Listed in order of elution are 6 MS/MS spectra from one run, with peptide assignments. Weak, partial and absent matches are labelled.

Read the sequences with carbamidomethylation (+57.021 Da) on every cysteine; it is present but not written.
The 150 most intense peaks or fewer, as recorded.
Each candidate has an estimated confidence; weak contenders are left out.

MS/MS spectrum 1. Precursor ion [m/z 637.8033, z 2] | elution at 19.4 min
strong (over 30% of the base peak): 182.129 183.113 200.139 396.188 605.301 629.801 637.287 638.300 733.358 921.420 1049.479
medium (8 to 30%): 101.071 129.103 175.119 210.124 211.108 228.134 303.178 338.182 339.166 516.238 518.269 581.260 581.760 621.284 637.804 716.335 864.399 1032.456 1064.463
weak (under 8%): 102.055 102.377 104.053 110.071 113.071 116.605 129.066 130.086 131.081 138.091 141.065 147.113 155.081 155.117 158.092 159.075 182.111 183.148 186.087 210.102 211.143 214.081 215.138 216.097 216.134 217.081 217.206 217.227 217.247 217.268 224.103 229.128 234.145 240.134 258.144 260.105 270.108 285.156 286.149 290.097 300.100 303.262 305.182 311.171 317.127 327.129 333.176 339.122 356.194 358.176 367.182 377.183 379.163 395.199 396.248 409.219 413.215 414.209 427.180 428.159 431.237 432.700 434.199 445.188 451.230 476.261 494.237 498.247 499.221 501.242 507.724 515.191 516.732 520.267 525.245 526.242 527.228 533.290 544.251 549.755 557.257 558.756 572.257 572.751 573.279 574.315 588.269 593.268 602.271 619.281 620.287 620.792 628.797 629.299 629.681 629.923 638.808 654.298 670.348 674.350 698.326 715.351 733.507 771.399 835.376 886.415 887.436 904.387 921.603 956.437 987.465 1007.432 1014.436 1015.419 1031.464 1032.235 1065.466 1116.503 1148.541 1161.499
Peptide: LPGGN(deam)NSNNTASK [0.35]; or LPGGNN(deam)SNNTASK [0.10]; or something else [0.55]
Too few site-determining ions to place the modification firmly.
Marked peaks, taking the likeliest candidate: y1 = 147.113 | y2 = 234.145 | y3 = 305.182 | y5 = 520.267 | y10 = 1007.432 | y11 = 1064.463 | y12 = 1161.499 | y12++ = 581.260 | b2 = 211.143 | y1-H2O = 129.103 | y1-NH3 = 130.086 | y2-H2O = 216.134 | y12-H2O++ = 572.257 | y12-NH3++ = 572.751 | a2 = 183.148 | parent-H2O++ = 628.797 | parent-NH3++ = 629.299 | parent++ = 637.804 | y12++ isotope = 581.760 | y11 isotope = 1065.466

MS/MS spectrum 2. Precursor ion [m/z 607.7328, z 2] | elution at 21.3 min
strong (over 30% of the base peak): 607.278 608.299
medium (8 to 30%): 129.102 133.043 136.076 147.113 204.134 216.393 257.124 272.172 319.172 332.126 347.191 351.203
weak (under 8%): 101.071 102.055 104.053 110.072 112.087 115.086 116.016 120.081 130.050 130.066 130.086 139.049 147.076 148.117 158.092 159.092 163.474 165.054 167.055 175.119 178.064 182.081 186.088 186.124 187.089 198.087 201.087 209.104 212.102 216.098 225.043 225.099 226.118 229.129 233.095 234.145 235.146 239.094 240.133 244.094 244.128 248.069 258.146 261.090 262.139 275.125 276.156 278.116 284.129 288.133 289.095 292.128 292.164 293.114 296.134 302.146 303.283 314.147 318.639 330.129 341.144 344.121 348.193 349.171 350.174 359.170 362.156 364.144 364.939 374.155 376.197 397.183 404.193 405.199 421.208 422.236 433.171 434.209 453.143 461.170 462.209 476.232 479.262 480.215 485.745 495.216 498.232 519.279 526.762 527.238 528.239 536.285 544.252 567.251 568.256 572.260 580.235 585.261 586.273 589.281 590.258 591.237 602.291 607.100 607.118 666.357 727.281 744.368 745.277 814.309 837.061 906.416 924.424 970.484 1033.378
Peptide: HASTTSCCQY [0.75]; or something else [0.25]
Marked peaks: y1 = 182.081 | b2 = 209.104 | b3 = 296.134 | b4 = 397.183 | b5 = 498.232 | b6 = 585.261 | b9 = 1033.378 | y2-H2O = 292.128 | y2-NH3 = 293.114 | y3-NH3 = 453.143 | b5-H2O = 480.215 | b6-H2O = 567.251 | b6-H2O++ = 284.129 | b7-H2O = 727.281 | b7-H2O++ = 364.144 | immonium Q = 101.071 | immonium H = 110.072 | immonium C(cam) = 133.043 | immonium Y = 136.076 | b6-H2O isotope = 568.256

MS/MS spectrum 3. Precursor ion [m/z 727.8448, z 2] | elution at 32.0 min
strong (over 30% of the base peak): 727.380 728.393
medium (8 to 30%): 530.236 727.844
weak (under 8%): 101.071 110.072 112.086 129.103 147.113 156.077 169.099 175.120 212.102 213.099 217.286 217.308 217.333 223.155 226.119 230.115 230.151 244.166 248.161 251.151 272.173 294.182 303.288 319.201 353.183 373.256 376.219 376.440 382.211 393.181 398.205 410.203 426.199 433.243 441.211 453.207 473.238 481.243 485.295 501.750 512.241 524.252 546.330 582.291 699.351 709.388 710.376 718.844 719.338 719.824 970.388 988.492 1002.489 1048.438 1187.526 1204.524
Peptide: HISDICEN(deam)GRPR [0.55]; or something else [0.45]
Marked peaks: y1 = 175.120 | y2 = 272.173 | y4 = 485.295 | y8 = 1002.489 | y8++ = 501.750 | y10 = 1204.524 | b2 = 251.151 | b4 = 453.207 | b8 = 970.388 | y10-NH3 = 1187.526 | a2 = 223.155 | parent-H2O++ = 718.844 | parent-NH3++ = 719.338 | parent++ = 727.844 | immonium H = 110.072 | immonium R-NH3 = 112.086

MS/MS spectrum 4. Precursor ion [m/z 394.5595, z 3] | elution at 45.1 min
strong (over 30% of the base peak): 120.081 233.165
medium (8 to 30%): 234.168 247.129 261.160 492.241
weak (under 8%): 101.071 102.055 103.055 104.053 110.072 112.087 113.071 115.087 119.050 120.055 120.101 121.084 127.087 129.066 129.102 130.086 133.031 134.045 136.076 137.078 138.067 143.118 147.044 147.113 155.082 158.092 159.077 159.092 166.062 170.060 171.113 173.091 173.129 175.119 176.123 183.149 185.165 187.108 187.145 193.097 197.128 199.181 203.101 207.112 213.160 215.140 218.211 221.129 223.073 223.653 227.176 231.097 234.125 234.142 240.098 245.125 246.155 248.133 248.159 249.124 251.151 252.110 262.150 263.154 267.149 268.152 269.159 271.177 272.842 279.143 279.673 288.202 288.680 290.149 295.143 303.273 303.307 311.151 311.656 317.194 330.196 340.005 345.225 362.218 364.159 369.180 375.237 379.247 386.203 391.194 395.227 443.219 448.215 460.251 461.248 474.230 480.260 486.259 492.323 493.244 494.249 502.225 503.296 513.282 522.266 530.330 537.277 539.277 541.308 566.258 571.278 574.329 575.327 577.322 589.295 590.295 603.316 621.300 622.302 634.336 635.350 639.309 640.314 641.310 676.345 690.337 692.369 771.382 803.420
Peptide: KIHLTEN(deam)GIR [0.90]
PTMs: deamidation on N7
Matched intensity: 8%
Bonds covered: 7 of 9
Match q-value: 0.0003
Marked peaks: y1 = 175.119 | y2 = 288.202 | y3 = 345.225 | y4 = 460.251 | y5 = 589.295 | y6 = 690.337 | y7 = 803.420 | b3 = 379.247 | b4 = 492.323 | y1-NH3 = 158.092 | y2-NH3 = 271.177 | y5-H2O = 571.278 | b3-NH3 = 362.218 | b5-NH3++ = 288.680 | immonium E = 102.055 | immonium H = 110.072 | immonium R-NH3 = 112.087 | y1 isotope = 176.123 | y5 isotope = 590.295

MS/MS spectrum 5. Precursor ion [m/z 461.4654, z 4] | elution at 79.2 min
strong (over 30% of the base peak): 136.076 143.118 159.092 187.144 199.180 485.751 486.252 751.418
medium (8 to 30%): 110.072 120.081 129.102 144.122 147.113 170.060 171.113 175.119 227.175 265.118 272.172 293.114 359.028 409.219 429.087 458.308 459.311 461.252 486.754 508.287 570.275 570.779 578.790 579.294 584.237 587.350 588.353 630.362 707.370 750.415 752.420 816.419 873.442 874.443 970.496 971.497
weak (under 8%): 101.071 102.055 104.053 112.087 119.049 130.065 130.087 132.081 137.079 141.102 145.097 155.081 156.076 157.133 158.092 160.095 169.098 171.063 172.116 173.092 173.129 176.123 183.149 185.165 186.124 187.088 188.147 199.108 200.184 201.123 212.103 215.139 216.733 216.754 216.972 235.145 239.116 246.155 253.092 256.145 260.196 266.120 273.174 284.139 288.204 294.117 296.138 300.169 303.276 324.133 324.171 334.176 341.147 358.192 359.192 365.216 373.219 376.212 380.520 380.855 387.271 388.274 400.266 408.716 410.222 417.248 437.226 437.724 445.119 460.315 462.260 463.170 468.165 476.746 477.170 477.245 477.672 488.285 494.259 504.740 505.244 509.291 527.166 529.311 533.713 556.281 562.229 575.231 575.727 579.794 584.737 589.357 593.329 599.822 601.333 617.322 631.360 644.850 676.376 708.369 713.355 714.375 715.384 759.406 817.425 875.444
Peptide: HN(deam)NCMASHLTPAVYAR [0.90]
PTMs: deamidation on N2
Matched intensity: 15%
Bonds covered: 9 of 15
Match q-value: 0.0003
Marked peaks: y1 = 175.119 | y2 = 246.155 | y3 = 409.219 | y4 = 508.287 | y6 = 676.376 | b2 = 253.092 | b4 = 527.166 | b8++ = 477.170 | b9++ = 533.713 | b10++ = 584.237 | y1-NH3 = 158.092 | b8-H2O++ = 468.165 | b10-H2O++ = 575.231 | immonium M = 104.053 | immonium H = 110.072 | immonium R-NH3 = 112.087 | immonium Y = 136.076 | immonium Y isotope = 137.079 | y1 isotope = 176.123 | y3 isotope = 410.222 | b8++ isotope = 477.672 | y4 isotope = 509.291 | b10-H2O++ isotope = 575.727 | b10++ isotope = 584.737

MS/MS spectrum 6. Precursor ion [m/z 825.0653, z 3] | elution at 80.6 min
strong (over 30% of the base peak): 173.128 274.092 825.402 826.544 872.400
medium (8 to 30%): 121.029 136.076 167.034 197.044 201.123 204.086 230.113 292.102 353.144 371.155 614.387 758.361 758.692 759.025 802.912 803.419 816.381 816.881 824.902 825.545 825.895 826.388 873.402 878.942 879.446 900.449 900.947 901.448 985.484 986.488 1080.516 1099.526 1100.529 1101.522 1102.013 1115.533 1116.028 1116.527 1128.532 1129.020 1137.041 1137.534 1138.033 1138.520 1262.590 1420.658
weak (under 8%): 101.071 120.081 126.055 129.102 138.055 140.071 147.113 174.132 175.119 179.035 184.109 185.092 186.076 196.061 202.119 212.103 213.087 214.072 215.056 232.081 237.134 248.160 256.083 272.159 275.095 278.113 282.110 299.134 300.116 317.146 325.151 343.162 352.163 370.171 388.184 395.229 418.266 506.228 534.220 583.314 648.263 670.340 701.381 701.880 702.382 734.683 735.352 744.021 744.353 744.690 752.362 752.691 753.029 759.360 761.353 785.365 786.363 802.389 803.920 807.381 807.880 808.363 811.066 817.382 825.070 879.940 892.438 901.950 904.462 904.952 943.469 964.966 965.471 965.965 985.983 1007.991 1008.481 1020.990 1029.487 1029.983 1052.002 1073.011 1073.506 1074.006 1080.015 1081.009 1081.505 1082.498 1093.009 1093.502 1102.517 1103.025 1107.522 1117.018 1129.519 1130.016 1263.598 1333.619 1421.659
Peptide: TVAGSEEPVHDR(cit)YRPTIEMER [0.35]; or something else [0.65]
Marked peaks: y1 = 175.119 | y12++ = 802.389 | y14++ = 900.449 | y15++ = 964.966 | y16++ = 1029.487 | y17++ = 1073.011 | y18+++ = 734.683 | y19++ = 1137.041 | y19+++ = 758.361 | b2 = 201.123 | b3 = 272.159 | y6-NH3 = 761.353 | y16-NH3++ = 1020.990 | y18-NH3++ = 1093.009 | y19-NH3++ = 1128.532 | a2 = 173.128 | VHD internal = 352.163 | immonium Y = 136.076 | a2 isotope = 174.132 | y19+++ isotope = 758.692 | y19+++ 2nd isotope = 759.025 | y19+++ 3rd isotope = 759.360 | y14++ isotope = 900.947 | y14++ 2nd isotope = 901.448 | y14++ 3rd isotope = 901.950 | y15++ isotope = 965.471 | y15++ 2nd isotope = 965.965 | y16++ isotope = 1029.983 | y17++ isotope = 1073.506 | y17++ 2nd isotope = 1074.006 | y18-NH3++ isotope = 1093.502 | y19++ isotope = 1137.534 | y19++ 2nd isotope = 1138.033

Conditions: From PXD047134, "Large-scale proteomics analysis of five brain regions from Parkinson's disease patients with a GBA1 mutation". Material from Homo sapiens was analysed. Non-targeted proteomics of post-mortem brain tissue from Parkinson's disease patients with a GBA1 mutation, idiopathic Parkinson's disease patients and matched controls. The study asks how protein levels and pathways differ between these groups across five brain regions. Peptides were produced with trypsin as the protease. MS instrument: Q Exactive HF | fragmentation: HCD.